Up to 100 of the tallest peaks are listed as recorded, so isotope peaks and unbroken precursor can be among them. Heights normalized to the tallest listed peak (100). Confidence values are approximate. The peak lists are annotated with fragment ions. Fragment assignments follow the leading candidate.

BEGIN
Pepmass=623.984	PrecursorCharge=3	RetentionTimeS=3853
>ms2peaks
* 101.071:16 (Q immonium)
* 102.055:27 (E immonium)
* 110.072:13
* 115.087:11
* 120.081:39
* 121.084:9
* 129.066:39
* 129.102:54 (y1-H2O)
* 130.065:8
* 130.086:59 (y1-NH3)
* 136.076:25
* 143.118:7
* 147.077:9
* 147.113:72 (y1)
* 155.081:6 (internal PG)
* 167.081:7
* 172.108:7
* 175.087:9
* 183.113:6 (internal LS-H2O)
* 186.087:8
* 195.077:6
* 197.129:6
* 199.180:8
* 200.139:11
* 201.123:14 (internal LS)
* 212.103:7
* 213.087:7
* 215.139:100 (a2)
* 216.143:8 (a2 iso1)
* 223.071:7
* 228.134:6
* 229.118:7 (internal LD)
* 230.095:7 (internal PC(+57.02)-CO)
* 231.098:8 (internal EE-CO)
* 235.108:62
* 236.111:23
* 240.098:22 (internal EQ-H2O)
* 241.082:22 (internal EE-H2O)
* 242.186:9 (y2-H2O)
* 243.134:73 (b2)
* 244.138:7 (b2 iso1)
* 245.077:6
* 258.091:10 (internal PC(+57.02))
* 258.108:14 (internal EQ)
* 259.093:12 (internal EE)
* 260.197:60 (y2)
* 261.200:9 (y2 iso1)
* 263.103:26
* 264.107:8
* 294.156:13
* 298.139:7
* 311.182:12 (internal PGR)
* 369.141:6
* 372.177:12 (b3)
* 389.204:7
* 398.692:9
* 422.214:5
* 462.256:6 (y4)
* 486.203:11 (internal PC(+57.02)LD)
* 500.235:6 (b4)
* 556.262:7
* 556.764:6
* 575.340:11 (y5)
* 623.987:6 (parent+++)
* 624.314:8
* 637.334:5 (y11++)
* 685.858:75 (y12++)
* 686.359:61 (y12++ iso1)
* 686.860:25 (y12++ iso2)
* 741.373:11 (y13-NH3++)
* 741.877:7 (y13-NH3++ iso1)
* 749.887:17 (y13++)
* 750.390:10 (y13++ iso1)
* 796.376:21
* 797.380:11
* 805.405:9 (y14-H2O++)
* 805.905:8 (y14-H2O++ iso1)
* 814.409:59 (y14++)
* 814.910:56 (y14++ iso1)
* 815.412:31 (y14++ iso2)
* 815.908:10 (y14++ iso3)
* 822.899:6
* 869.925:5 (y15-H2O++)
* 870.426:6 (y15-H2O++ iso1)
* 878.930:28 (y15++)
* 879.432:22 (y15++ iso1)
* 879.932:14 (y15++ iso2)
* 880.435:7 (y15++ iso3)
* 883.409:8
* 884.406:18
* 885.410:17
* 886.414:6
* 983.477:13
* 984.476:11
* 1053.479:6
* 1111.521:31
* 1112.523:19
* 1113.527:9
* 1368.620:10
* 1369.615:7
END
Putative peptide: IEEQPGRPC(+57.02)LDLSDIK
Confidence in the match: high
Formula: C79H132N22O28S; Monoisotopic mass: 1868.9302 Da; Cleavages seen: 9 of 15; Species: Brugia malayi; Precursor neutral mass: 1868.930 Da; Residues whose order the peaks leave open: G6-D11, S13-D14

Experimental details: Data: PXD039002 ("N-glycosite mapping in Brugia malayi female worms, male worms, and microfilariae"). Sample origin: Brugia malayi. Conditions of this sample: material: microfilariae; time: microfilariae; treatment: PNGase F deglycosylation in 18O water; extract: total tryptic peptides (no enrichment). Peptides were produced with trypsin as the protease. Spectra were recorded on Q Exactive using HCD fragmentation.